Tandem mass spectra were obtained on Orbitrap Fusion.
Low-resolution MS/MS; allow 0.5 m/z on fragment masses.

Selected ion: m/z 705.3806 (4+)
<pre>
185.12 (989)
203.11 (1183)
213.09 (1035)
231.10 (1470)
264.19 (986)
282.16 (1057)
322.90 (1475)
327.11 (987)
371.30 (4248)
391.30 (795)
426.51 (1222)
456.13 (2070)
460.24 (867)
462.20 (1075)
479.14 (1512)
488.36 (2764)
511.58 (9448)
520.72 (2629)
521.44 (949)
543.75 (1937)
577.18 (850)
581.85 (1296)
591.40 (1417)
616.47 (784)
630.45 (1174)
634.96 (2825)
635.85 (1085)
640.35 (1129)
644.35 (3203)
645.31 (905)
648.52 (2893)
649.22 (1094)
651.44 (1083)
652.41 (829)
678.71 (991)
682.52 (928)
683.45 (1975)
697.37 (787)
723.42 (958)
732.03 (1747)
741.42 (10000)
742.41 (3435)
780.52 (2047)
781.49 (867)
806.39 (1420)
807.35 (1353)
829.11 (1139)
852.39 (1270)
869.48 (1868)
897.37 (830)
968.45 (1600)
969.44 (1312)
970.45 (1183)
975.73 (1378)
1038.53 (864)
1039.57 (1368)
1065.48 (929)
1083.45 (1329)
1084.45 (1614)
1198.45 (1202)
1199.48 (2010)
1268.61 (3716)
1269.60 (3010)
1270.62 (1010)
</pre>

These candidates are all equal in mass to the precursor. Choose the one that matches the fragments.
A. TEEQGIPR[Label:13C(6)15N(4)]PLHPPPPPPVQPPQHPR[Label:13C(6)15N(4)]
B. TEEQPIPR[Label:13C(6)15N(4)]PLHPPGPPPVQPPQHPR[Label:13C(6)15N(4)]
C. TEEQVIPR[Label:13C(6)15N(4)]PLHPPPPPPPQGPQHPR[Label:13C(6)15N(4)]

A.

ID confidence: 0.99
What each peak is: 185.12 (y1), 282.16 (y2), 644.35 (y5), 322.90 (y5(2+)), 741.42 (y6), 371.30 (y6(2+)), 869.48 (y7), 968.45 (y8), 1065.48 (y9), 581.85 (y10(2+)), 231.10 (b2), 1268.61 (b11), 634.96 (b11(2+)), 683.45 (b12(2+)), 732.03 (b13(2+)), 780.52 (b14(2+)), 829.11 (b15(2+)), 975.73 (b18(2+)), 1039.57 (b19(2+)), 264.19 (y2-18), 852.39 (y7-17), 213.09 (b2-18), 640.35 (b6-18), 203.11 (a2), 460.24 (a4), 645.31 (y5 M+1), 742.41 (y6 M+1), 1269.60 (b11 M+1)